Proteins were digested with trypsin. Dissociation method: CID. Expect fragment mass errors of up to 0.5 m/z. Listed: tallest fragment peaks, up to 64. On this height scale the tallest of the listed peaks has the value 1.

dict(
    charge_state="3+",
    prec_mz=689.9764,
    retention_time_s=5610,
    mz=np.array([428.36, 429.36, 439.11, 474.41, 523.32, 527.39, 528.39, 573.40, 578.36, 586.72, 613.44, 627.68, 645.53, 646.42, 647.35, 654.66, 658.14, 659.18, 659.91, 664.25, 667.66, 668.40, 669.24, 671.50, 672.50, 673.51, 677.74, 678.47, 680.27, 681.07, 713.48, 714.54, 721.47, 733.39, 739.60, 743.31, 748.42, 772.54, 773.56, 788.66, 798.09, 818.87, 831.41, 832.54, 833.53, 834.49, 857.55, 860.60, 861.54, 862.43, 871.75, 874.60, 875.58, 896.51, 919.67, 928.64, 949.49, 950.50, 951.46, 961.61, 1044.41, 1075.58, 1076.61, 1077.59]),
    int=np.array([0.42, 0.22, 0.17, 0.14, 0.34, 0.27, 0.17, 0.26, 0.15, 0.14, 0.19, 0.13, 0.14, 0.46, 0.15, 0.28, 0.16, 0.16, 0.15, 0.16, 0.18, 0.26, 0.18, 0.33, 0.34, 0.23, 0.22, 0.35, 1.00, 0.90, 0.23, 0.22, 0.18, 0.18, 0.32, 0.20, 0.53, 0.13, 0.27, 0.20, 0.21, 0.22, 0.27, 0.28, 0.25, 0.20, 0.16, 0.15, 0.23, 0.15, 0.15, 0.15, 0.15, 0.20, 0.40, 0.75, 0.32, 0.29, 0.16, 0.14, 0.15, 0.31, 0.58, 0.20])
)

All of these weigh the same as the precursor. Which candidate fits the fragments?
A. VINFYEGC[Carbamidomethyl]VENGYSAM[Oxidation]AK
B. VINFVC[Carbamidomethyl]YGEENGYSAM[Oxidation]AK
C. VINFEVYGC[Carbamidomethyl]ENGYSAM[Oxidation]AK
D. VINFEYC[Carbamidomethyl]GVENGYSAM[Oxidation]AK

B: VINFVC[Carbamidomethyl]YGEENGYSAM[Oxidation]AK. Totals of matched b and y ions: 8 for A, 14 for B, 10 for C and 9 for D.

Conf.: high, 99%
Labelled peaks:
m/z 523.32: y5
m/z 743.31: y7
m/z 857.55: y8
m/z 586.72: y11 2+
m/z 748.42: y13 2+
m/z 798.09: y14 2+
m/z 928.64: y16 2+
m/z 474.41: b4
m/z 573.40: b5
m/z 733.39: b6
m/z 896.51: b7
m/z 773.56: b13 2+
m/z 961.61: b17 2+
m/z 668.40: y12 2+ or y6-H2O